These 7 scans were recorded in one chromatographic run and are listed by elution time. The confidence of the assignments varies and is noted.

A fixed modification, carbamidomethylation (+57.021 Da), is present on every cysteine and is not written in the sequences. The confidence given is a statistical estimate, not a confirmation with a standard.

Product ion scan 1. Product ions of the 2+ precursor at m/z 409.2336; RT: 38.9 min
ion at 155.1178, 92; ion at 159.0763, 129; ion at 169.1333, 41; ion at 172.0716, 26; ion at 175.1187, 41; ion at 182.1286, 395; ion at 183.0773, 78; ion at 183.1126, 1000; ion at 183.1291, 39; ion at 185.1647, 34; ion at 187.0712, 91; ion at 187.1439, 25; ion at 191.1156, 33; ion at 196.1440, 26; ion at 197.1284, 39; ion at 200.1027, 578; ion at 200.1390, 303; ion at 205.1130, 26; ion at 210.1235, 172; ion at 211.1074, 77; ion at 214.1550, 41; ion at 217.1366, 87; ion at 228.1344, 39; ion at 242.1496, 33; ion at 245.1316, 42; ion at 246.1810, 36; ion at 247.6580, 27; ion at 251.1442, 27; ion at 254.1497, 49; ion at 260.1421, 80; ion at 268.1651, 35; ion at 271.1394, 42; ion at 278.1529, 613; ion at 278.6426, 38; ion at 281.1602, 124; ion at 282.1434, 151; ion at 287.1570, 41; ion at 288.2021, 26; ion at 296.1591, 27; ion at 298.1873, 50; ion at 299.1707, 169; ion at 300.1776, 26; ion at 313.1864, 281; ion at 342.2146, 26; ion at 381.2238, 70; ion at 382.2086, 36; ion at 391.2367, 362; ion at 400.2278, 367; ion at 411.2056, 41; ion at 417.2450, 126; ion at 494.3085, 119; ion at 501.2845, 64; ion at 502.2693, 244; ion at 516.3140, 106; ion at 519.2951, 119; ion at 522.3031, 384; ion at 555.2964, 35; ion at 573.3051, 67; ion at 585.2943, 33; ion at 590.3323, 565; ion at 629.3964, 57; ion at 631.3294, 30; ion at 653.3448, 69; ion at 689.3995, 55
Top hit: QVAQIMK (confidence 0.99)
Observed mass: 816.453 Da
Fragment annotation:
internal AQ 200.1027
a2 200.1390
b2-H2O 210.1235
b2-NH3 211.1074
internal QI-CO 214.1550
internal IM-CO 217.1366
b2 228.1344
internal QI 242.1496
internal IM 245.1316
y2-H2O 260.1421
y2 278.1529
b3-H2O 281.1602
b3-NH3 282.1434
y5-NH3^2 287.1570
b3 299.1707
internal AQI 313.1864
y3 391.2367
p-H2O^2 400.2278
y4-H2O 501.2845
y4-NH3 502.2693
y4 519.2951
b5-H2O 522.3031
y5-NH3 573.3051
y5 590.3323
b6-H2O 653.3448
y6 689.3995

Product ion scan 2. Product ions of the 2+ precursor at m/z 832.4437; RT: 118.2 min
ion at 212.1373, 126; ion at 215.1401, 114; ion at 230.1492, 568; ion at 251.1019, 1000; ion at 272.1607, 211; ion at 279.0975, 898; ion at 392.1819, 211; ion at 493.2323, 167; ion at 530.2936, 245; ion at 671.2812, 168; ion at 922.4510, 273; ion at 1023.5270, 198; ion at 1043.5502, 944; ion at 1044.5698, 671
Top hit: DYLTKPVDEETLLK (confidence 0.90)
Observed mass: 1662.873 Da
Fragment annotation:
internal TK-H2O 212.1373
internal LT 215.1401
internal TK 230.1492
a2 251.1019
b2 279.0975
b3 392.1819
b4 493.2323
y9 1043.5502

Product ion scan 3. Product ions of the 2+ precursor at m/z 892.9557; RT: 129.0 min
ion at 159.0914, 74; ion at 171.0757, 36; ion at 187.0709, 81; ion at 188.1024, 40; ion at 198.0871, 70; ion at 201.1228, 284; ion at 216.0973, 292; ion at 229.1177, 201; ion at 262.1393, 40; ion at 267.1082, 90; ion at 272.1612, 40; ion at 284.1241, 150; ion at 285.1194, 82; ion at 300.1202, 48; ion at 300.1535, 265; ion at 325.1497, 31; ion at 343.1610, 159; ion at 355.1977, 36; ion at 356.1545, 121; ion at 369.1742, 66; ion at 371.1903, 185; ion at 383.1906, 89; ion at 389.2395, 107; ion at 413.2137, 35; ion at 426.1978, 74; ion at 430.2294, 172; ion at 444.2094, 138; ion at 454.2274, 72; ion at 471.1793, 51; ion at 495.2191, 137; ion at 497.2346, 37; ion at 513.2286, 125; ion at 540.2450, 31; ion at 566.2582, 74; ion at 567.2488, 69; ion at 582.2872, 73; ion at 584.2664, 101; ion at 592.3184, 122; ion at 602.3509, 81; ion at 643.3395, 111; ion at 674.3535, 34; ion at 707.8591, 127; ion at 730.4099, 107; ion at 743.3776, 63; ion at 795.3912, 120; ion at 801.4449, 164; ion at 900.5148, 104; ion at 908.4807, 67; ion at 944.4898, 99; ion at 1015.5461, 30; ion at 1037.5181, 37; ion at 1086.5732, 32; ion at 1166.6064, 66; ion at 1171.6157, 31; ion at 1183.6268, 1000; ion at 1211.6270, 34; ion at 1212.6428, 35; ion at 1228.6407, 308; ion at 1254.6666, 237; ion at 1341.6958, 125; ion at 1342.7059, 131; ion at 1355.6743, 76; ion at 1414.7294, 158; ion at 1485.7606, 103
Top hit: DINTSAPADVAQNVLEK (confidence 0.99)
Observed mass: 1783.897 Da
Fragment annotation:
internal AD 187.0709
internal NT-CO 188.1024
internal NT-H2O 198.0871
a2 201.1228
internal NT 216.0973
b2 229.1177
internal PAD 284.1241
b3-H2O 325.1497
b3 343.1610
internal PADV 383.1906
y3 389.2395
internal VAQN 413.2137
b4-H2O 426.1978
b4 444.2094
internal PADVA 454.2274
b5-H2O 513.2286
internal PADVAQ 582.2872
b6-H2O 584.2664
y11^2 592.3184
y5 602.3509
y6 730.4099
y7 801.4449
y8 900.5148
y9 1015.5461
y10 1086.5732
y11-NH3 1166.6064
y11 1183.6268
y12 1254.6666
y13 1341.6958
y13 13C 1342.7059

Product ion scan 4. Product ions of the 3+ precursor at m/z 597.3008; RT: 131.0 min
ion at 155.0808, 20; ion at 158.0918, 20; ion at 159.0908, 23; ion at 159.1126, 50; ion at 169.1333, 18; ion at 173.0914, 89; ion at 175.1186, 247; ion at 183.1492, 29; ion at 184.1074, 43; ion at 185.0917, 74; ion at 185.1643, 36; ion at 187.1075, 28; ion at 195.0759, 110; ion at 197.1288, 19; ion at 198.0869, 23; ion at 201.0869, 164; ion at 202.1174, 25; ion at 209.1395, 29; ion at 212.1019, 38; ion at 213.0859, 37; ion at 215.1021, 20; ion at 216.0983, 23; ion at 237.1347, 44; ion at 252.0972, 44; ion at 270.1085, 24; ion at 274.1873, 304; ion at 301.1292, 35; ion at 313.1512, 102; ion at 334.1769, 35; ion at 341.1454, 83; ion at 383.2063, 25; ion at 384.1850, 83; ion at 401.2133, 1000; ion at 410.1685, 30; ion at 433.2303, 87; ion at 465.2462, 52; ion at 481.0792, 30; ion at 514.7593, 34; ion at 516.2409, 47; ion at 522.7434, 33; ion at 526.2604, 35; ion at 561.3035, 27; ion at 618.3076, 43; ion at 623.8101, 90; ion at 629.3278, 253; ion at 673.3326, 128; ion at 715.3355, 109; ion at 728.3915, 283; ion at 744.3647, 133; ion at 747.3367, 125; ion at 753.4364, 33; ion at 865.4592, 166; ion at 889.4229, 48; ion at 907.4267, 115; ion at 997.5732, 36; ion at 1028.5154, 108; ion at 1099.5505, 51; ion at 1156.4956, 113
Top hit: QTGASVFAYHVLDPER (confidence 0.99)
Observed mass: 1788.881 Da
Fragment annotation:
y1-NH3 158.0918
internal SV-CO 159.1126
y1 175.1186
internal SV 187.1075
internal GAS-H2O 198.0869
a2 202.1174
internal HV-CO 209.1395
b2-H2O 212.1019
b2-NH3 213.0859
internal GAS 216.0983
internal HV 237.1347
b3-NH3 270.1085
internal YH 301.1292
internal SVF 334.1769
b4-NH3 341.1454
y3-H2O 383.2063
y3-NH3 384.1850
y3 401.2133
y7^2 433.2303
internal HVLD 465.2462
y8^2 514.7593
y4 516.2409
b10-H2O^2 522.7434
b6-H2O 526.2604
y10^2 623.8101
y5 629.3278
b7-H2O 673.3326
y6 728.3915
b8-H2O 744.3647
y7 865.4592
b9-H2O 907.4267
y8 1028.5154
y9 1099.5505

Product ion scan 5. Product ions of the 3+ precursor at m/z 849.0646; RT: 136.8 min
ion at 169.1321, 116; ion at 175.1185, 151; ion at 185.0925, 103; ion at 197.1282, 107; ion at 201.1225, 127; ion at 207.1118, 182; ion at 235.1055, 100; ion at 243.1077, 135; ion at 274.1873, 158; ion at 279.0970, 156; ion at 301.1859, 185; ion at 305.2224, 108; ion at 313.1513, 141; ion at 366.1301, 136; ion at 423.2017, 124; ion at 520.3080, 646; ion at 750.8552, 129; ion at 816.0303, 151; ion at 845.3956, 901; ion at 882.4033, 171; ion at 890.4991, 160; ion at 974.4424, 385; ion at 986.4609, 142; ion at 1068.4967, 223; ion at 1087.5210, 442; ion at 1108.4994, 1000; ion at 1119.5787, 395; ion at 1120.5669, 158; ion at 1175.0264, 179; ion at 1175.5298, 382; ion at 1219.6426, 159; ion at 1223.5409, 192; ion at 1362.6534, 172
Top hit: VPSQYDADGLHFQLEPEESEVR (confidence 0.90)
Observed mass: 2544.172 Da
Fragment annotation:
a2 169.1321
y1 175.1185
b2 197.1282
y2 274.1873
internal PSQ 313.1513
y7^2 423.2017
y7 845.3956
y8 974.4424
y9 1087.5210
y20^2 1175.0264
y20^2 13C 1175.5298
y21^2 1223.5409
y11 1362.6534

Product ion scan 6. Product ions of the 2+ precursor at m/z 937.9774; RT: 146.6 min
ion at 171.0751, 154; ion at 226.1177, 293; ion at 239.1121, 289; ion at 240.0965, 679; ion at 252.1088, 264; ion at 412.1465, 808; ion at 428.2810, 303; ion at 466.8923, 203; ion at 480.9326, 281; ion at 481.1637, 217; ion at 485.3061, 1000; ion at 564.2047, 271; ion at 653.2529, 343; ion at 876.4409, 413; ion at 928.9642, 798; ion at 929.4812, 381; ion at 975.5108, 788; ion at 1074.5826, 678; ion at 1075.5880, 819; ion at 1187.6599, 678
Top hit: QQDGSTALVVDFEGPALK (confidence 0.90)
Observed mass: 1873.940 Da
Fragment annotation:
internal GPA 226.1177
b2-H2O 239.1121
b2-NH3 240.0965
b4-NH3 412.1465
y4 428.2810
y5 485.3061
y8 876.4409
p-H2O^2 928.9642
y9 975.5108
y10 1074.5826
y10 13C 1075.5880
y11 1187.6599

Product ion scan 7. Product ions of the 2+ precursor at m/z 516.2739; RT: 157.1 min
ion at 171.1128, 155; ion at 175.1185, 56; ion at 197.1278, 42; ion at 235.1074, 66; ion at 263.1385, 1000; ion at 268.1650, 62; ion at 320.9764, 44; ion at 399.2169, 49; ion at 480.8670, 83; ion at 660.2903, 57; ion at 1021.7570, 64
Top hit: AVDSSLPVPF (confidence 0.60)
Observed mass: 1030.533 Da
Fragment annotation:
b2 171.1128
internal PV 197.1278
y2 263.1385

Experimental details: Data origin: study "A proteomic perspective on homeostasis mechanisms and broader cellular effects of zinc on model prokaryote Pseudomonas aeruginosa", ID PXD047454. The sample material stems from Pseudomonas aeruginosa PAO1. Sample conditions: material: cells; medium: M9 minimal medium; time: 16 h (mid-log phase). Proteins were subjected to digestion with trypsin. MS instrument: Q Exactive.